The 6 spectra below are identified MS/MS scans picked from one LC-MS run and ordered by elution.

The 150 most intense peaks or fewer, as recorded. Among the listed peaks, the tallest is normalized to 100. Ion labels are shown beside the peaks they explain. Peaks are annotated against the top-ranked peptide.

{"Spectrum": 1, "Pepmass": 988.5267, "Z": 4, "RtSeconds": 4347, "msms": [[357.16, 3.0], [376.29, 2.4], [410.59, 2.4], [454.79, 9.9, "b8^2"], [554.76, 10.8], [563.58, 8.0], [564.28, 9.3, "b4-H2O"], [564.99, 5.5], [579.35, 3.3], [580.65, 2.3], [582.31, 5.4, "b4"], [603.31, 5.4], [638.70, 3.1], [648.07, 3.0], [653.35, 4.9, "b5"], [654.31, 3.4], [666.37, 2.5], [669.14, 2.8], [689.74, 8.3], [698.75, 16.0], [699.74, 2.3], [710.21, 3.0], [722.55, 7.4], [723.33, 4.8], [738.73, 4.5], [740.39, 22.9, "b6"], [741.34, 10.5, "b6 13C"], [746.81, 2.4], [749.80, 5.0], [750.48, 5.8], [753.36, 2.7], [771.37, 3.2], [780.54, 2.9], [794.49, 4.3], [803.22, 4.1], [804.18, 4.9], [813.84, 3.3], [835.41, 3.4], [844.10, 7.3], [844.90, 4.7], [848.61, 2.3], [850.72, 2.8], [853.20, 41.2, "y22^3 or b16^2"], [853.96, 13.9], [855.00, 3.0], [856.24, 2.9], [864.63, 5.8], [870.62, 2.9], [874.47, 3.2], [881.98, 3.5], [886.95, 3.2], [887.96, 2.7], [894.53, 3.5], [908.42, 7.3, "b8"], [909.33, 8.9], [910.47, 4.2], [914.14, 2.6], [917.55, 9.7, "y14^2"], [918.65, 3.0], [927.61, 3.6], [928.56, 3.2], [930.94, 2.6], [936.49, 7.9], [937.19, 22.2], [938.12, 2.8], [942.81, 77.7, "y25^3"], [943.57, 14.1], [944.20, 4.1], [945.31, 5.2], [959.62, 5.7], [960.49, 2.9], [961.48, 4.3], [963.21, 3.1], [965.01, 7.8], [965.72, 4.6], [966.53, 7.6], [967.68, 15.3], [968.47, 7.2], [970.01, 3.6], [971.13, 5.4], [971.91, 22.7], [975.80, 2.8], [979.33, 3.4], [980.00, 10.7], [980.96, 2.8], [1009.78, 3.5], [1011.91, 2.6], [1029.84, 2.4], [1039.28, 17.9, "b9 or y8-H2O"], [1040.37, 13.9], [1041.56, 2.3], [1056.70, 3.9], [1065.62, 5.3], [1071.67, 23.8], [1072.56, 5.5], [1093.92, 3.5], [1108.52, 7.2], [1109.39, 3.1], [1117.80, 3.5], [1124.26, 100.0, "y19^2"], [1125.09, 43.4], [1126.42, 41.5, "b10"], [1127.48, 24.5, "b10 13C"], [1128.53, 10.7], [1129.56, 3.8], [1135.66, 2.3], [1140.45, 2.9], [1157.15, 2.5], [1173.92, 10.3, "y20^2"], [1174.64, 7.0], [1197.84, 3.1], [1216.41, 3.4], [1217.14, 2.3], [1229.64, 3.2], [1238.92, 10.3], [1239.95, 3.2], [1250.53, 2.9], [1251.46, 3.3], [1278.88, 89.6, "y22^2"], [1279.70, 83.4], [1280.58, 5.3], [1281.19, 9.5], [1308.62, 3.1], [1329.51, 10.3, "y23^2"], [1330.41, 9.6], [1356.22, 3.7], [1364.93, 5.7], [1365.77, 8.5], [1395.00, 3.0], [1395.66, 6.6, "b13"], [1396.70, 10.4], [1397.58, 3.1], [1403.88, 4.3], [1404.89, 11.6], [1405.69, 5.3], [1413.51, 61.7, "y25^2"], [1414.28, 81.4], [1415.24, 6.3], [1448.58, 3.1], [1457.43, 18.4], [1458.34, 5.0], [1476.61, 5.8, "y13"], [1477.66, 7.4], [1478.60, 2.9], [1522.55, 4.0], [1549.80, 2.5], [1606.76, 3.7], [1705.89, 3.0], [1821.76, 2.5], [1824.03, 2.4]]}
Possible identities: {"(+229.16)-GPPTASPAMSPATPLVPGATSK(+229.16)PGPAPYAMPEYQR": 0.90}
PTMs: a TMT 6/10/11-plex tag on the N-terminus and a TMT 6/10/11-plex tag on K22
Elemental formula: C172[13C]8H282N42[15N]2O51S2
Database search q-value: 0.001

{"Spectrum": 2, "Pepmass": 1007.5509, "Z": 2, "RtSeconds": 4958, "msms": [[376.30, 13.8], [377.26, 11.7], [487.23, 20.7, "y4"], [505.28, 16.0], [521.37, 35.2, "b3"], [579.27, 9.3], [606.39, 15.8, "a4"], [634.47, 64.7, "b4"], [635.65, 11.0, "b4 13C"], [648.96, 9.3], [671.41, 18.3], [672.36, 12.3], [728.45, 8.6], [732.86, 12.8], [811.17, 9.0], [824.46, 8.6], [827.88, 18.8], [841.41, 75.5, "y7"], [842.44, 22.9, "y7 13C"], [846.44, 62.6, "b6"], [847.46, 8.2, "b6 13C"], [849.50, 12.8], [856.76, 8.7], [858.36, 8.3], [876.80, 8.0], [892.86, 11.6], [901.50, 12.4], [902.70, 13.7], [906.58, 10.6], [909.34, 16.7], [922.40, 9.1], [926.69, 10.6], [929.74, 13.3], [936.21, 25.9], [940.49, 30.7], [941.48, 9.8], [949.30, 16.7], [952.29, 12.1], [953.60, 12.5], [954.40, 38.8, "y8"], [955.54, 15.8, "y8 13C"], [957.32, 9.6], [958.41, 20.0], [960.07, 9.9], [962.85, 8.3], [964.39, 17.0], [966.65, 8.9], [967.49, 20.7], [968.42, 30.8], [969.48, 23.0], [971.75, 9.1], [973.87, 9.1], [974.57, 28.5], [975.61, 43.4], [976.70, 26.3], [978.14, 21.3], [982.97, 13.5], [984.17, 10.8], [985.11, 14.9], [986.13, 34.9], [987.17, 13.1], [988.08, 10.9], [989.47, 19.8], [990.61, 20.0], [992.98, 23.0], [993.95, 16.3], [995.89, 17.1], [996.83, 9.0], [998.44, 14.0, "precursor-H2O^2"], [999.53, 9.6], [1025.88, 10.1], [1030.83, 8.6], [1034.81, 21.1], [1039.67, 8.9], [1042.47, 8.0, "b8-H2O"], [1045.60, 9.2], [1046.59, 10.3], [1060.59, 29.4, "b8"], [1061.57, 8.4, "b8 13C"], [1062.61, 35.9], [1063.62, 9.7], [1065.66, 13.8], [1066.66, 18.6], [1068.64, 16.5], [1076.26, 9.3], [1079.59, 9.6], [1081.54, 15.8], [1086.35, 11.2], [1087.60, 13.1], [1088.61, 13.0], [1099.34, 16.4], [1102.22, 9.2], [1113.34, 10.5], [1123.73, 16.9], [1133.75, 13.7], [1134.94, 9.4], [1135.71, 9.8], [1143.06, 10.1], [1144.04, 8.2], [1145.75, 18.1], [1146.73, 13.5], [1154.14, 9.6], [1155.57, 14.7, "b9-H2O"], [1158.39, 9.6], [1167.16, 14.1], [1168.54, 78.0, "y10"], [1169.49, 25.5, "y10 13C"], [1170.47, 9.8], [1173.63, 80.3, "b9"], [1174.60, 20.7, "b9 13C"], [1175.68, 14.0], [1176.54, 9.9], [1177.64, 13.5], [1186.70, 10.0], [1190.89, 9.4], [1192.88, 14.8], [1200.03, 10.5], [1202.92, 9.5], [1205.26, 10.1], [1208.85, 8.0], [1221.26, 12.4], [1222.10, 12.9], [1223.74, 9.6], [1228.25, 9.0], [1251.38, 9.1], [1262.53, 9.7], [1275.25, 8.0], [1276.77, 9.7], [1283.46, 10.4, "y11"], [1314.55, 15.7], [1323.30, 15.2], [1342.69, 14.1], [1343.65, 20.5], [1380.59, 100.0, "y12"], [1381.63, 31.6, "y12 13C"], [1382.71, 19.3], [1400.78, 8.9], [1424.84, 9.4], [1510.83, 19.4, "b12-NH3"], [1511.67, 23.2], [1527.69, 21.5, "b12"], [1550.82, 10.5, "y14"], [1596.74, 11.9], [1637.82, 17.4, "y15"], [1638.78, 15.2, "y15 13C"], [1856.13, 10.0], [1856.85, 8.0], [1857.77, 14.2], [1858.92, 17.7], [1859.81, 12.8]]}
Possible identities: {"(+229.16)-FSGLPDTLLPQEPSQR": 0.99}
PTMs: a TMT 6/10/11-plex tag on the N-terminus
Elemental formula: C87[13C]4H145N22[15N]O28
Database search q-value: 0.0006

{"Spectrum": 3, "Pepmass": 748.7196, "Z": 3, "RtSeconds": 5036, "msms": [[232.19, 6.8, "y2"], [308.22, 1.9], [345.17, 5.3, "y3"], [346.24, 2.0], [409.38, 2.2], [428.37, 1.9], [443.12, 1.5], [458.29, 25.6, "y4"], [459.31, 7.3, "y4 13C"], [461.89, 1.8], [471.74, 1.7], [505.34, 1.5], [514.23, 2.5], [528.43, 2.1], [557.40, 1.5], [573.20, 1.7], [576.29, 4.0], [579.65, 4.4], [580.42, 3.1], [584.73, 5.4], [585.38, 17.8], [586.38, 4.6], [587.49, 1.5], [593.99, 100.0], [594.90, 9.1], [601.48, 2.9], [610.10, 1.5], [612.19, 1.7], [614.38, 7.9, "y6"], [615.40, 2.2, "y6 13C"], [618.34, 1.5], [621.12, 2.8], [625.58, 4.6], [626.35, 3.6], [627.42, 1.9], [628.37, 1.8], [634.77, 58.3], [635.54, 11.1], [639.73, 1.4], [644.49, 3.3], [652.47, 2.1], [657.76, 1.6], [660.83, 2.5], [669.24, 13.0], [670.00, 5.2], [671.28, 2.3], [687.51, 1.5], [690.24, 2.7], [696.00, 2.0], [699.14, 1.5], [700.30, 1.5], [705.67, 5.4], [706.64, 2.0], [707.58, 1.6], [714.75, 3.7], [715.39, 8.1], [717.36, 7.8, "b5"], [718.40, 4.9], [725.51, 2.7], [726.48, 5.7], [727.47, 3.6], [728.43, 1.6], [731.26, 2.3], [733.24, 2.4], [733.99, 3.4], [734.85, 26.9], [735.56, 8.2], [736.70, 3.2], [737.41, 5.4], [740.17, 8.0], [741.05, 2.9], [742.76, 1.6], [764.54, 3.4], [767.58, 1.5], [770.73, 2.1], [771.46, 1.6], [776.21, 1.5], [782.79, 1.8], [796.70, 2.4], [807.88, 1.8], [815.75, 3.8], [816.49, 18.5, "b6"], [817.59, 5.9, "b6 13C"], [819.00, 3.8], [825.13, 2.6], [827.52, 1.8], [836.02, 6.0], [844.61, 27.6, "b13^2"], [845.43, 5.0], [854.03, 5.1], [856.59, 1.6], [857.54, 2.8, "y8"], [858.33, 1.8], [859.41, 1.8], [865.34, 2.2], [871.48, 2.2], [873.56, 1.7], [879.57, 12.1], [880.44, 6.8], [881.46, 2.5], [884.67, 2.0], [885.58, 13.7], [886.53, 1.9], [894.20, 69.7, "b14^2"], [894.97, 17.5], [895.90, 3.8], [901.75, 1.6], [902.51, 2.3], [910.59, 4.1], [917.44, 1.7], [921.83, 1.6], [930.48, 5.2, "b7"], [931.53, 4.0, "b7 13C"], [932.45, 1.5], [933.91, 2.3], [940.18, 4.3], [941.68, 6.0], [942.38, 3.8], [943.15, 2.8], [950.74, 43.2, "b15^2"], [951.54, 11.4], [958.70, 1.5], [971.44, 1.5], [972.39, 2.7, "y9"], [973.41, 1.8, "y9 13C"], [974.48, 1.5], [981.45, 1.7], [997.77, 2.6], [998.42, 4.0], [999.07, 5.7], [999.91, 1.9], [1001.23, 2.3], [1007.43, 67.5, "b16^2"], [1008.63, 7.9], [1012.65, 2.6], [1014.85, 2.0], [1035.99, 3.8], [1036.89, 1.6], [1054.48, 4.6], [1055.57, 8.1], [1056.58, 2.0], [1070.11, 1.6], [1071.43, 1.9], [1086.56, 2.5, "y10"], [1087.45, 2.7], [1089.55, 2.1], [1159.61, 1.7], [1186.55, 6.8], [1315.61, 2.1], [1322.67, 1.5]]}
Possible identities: {"(+229.16)-VVSAMVNC(+125.05)NDDQGVLLGR": 0.90}
PTMs: a TMT 6/10/11-plex tag on the N-terminus and N-ethylmaleimide on C8
Elemental formula: C91[13C]4H159N26[15N]O31S2
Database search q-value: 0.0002

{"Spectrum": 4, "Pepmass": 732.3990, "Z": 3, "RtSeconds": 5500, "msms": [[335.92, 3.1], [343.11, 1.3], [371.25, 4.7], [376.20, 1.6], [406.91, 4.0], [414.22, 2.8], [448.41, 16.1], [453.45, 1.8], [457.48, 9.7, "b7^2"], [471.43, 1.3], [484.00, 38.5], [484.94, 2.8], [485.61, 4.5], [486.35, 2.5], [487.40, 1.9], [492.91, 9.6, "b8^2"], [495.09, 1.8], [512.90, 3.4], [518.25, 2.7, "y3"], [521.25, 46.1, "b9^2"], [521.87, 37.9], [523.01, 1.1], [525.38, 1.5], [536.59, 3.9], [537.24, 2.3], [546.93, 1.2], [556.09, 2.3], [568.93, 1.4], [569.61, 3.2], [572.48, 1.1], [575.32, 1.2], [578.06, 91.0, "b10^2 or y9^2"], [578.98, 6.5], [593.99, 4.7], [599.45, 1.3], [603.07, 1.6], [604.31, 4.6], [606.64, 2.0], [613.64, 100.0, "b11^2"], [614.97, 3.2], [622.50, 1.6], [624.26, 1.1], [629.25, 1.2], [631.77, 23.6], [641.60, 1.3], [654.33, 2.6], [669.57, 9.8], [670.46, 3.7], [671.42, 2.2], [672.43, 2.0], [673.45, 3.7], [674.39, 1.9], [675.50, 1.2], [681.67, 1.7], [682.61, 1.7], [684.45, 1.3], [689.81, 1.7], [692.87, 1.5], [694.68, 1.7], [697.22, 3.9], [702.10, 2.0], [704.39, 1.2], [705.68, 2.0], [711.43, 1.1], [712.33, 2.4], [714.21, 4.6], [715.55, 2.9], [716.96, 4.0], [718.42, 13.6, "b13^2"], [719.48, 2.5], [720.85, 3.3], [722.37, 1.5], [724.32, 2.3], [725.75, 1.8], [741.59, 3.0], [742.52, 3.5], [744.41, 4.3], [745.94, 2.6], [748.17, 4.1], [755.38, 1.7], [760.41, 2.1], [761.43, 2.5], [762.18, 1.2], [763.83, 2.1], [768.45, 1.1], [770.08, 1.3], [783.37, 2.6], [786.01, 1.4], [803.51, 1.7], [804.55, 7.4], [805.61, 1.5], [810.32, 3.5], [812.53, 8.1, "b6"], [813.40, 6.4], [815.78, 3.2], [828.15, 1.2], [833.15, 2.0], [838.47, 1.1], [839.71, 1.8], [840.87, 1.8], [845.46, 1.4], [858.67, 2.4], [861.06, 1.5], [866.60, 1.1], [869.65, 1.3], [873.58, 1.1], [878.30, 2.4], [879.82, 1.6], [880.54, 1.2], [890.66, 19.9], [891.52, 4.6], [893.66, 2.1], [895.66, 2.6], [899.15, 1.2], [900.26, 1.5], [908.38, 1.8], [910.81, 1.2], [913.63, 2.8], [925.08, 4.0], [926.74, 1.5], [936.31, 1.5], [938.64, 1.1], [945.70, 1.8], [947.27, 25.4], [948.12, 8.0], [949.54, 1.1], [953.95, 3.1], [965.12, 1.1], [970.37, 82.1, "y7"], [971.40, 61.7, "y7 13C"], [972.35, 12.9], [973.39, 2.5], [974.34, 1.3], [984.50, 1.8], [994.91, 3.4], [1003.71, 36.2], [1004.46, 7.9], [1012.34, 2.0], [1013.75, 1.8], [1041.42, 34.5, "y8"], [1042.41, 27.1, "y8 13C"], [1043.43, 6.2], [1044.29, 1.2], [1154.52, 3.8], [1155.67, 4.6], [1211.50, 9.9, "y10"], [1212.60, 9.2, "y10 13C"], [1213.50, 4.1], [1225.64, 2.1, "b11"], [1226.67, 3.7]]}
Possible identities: {"(+229.16)-IQQAAATAGLAPIELC(+125.05)DR": 0.99}
PTMs: a TMT 6/10/11-plex tag on the N-terminus and N-ethylmaleimide on C16
Elemental formula: C92[13C]4H160N25[15N]O30S
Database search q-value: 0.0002

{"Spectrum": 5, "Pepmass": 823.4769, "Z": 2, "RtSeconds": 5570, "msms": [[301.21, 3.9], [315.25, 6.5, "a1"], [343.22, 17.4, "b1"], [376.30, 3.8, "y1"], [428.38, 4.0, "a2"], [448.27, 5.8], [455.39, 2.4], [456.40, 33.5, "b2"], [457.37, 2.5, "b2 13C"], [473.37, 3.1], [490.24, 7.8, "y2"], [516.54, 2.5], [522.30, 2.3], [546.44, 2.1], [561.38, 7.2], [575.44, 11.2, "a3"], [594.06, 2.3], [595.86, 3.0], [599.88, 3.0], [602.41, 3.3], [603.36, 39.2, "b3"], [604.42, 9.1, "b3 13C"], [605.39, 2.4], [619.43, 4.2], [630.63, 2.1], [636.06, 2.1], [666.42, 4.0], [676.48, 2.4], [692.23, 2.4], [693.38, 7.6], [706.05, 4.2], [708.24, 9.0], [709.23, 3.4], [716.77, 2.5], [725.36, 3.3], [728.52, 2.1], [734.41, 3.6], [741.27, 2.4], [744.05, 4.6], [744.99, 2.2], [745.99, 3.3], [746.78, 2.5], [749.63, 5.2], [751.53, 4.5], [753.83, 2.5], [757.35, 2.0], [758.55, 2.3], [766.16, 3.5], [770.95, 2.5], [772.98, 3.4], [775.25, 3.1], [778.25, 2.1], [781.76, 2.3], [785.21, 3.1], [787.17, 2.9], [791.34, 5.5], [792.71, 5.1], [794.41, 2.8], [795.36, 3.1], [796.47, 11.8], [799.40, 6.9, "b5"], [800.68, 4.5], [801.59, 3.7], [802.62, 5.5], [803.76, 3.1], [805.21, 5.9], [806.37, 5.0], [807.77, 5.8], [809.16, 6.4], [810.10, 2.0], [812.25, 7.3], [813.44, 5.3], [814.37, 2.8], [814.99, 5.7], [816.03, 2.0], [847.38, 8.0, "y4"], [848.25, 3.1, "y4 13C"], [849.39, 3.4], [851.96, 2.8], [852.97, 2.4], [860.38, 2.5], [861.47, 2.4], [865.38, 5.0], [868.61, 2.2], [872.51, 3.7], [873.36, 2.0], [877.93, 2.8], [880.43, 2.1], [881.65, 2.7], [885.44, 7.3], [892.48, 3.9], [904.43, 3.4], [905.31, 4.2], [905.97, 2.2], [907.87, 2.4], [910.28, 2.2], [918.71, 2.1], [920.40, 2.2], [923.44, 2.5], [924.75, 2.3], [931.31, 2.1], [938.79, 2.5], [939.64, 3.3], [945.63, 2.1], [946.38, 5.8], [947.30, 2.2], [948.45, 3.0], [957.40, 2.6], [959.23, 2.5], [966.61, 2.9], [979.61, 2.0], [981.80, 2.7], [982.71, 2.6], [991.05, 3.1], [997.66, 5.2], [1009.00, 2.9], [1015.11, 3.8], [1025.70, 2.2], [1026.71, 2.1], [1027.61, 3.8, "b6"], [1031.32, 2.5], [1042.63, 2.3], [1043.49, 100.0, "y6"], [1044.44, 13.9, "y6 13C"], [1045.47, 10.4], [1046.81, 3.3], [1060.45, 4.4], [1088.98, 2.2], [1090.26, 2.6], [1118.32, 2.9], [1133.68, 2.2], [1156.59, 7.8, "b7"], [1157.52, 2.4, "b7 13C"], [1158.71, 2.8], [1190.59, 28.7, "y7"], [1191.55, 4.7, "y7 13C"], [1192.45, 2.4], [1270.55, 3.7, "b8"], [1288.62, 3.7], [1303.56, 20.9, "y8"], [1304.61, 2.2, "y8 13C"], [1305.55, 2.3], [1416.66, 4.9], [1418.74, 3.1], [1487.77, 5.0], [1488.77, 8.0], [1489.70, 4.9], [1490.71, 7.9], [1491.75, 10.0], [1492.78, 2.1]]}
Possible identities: {"(+229.16)-LLFPVC(+125.05)ENK(+229.16)": 0.99}
PTMs: a TMT 6/10/11-plex tag on the N-terminus, N-ethylmaleimide on C6 and a TMT 6/10/11-plex tag on K9
Elemental formula: C71[13C]8H126N14[15N]2O19S
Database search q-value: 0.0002

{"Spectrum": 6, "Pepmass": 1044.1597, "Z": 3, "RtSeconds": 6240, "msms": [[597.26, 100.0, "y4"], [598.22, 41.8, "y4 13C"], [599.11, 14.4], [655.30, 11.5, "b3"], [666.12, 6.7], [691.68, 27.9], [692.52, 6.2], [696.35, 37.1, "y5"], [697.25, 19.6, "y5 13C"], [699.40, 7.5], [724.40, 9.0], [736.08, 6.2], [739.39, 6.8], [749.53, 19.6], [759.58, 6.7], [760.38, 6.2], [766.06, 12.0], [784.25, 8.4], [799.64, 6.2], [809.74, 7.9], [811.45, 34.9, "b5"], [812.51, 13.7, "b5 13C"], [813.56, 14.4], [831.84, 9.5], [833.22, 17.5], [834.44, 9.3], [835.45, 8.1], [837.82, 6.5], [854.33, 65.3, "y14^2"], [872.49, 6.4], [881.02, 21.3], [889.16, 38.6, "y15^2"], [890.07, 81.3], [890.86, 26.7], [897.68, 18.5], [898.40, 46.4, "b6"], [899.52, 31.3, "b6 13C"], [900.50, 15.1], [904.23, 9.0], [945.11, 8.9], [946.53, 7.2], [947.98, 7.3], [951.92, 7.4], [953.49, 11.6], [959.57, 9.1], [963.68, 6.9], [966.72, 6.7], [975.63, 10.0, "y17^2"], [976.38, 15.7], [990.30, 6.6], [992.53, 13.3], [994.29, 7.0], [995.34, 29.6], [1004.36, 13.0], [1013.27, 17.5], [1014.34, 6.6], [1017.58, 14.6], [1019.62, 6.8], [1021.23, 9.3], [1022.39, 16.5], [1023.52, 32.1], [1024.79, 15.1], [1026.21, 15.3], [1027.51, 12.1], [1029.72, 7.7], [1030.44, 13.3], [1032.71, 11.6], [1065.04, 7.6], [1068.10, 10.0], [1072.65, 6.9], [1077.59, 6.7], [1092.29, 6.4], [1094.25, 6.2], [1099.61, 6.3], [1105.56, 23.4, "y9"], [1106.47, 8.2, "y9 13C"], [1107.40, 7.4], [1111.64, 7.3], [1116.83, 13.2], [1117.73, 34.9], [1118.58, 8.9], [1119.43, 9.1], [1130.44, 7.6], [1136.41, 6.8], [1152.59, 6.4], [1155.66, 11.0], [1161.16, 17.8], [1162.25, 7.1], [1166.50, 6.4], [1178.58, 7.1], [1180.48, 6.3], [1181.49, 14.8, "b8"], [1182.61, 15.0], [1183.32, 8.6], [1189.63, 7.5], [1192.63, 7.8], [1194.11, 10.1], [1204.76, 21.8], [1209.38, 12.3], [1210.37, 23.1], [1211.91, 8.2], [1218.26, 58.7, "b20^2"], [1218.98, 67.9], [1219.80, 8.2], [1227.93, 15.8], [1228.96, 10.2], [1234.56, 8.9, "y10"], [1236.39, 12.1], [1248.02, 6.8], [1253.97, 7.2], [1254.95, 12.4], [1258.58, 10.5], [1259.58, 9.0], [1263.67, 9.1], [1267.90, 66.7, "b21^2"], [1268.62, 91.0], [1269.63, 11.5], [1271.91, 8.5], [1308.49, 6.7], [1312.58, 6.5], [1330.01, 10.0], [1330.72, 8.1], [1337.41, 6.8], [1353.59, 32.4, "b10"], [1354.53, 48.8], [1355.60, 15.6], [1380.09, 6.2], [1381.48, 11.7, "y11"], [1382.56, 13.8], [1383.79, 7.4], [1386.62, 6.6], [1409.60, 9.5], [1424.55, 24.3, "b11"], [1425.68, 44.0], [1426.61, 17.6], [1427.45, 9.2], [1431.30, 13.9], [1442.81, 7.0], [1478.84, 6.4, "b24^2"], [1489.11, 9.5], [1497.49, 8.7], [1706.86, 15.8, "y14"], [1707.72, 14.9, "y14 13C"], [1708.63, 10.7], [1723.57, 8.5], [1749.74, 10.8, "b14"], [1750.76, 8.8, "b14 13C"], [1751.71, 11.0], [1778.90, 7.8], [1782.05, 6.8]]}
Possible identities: {"(+229.16)-MMYGVSPWGDAPIDFENSAHVPC(+125.05)PR": 0.99}
PTMs: a TMT 6/10/11-plex tag on the N-terminus and N-ethylmaleimide on C23
Elemental formula: C137[13C]4H205N34[15N]O40S3
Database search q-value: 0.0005

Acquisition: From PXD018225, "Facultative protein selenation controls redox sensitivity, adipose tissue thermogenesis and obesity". In terms of species, the sample is from Mus musculus. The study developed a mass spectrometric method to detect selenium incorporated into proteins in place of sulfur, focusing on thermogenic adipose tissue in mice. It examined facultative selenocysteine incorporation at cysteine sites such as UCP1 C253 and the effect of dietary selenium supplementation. The enzyme used for digestion was trypsin. Instrument = LTQ Orbitrap Velos; fragmentation = CID. Fragment tolerance: 0.5 m/z.